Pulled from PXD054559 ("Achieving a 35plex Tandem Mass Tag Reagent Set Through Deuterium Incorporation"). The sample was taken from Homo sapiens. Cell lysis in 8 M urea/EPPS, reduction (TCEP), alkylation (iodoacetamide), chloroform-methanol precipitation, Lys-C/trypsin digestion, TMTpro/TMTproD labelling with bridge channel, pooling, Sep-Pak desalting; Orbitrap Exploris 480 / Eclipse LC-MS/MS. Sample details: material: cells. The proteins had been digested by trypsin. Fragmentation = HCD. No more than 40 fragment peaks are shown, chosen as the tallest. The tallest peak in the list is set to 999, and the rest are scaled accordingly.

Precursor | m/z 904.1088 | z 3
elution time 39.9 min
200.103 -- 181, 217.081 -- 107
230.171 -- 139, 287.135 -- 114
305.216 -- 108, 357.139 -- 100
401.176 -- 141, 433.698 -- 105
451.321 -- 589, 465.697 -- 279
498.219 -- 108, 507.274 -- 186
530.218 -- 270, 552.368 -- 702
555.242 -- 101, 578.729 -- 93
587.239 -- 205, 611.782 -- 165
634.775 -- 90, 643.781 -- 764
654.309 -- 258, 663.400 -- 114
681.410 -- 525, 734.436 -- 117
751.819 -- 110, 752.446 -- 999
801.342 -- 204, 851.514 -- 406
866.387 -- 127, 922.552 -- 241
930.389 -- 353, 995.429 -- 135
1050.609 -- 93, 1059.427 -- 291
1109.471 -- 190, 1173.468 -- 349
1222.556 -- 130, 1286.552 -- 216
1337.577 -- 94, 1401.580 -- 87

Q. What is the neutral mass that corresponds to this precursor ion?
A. It is 2709.305 Da, since (m/z − 1.00728) × 3 gives that value.

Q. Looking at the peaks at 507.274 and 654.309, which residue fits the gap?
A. Between the peaks lies a gap of 147.035, matching methionine (M) with oxidation, for which the residue mass is 147.035.

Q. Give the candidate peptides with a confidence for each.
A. (+304.21)-SDM(+15.99)M(+15.99)EENIDTSAQAVAETK(+304.21)
ID confidence: 99%
Could also be: -

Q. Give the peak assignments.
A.
ion	m/z
internal AQ	200.10
internal DT	217.08
internal SAQ	287.14
cleaved tag	305.22
y(1)	451.32
b(2)	507.27
y(2)	552.37
b(3)	654.31
y(3)-18	663.40
y(3)	681.41
y(4)-18	734.44
y(4)	752.45
b(4)	801.34
y(5)	851.51
b(5)-64	866.39
y(6)	922.55
b(5)	930.39
b(6)-64	995.43
y(7)	1050.61
b(6)	1059.43
b(7)-64	1109.47
b(7)	1173.47
b(8)-64	1222.56
b(8)	1286.55
b(9)-64	1337.58
b(9)	1401.58

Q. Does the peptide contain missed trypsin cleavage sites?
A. There are none.

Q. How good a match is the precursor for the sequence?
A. The deviation from the calculated m/z of 904.1063 is +2.8 ppm.

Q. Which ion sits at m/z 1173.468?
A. Ion: b(7). m/z: 1173.468. Corresponds to the first 7 residues (SDMMEEN), charge 1+.

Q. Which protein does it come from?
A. High mobility group nucleosome-binding domain-containing protein 5 (HMGN5, P82970), residues 49 to 67.